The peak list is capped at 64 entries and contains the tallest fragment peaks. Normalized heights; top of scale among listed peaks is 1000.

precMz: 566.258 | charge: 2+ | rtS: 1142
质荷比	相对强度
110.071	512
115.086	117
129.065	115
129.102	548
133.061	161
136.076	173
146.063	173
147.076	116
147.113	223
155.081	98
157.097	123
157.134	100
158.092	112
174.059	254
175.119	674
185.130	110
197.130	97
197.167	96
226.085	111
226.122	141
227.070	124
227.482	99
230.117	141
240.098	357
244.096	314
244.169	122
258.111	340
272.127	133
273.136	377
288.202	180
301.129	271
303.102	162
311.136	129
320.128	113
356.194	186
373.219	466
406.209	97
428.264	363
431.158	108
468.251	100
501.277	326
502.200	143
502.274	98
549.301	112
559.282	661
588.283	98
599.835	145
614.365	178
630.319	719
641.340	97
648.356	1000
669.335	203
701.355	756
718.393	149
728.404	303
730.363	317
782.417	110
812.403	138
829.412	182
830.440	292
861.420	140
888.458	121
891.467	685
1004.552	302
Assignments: [(175.119, "y1 +R"), (373.219, "y3 +PT"), (559.282, "y5 +GE"), (630.319, "y6 +A"), (701.355, "y7 +A"), (829.412, "y8 +Q"), (174.059, "b1 +[Acetyl]-M"), (303.102, "b2 +E"), (431.158, "b3 +Q"), (502.200, "b4 +A"), (158.092, "y1-NH3"), (356.194, "y3-NH3"), (406.209, "y8-H2O++"), (146.063, "a1")]
Sequences that fit:
#1 [Acetyl]-MEQAAGEPTR | 0.99
Formula: C45H74N14O18S
Bonds covered: 7 of 9
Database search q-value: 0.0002
From protein: Sterol-4-alpha-carboxylate 3-dehydrogenase, decarboxylating (NSDHL, Q3ZBE9)
Species: Bos taurus
Probably co-isolated: KLYNIAAPSR, charge 2, m/z 566.83; its peaks: y5 501.277, y6 614.365, y7 728.404, y8 891.467, y9 1004.552

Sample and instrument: The analysed material came from Bos taurus. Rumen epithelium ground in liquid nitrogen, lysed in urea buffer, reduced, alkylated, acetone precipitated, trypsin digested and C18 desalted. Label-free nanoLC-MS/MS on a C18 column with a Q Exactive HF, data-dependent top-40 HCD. Sample conditions: strain: Holstein; material: rumen epithelium. The proteins underwent trypsin digestion. Which instrument and fragmentation? Q Exactive HF and HCD.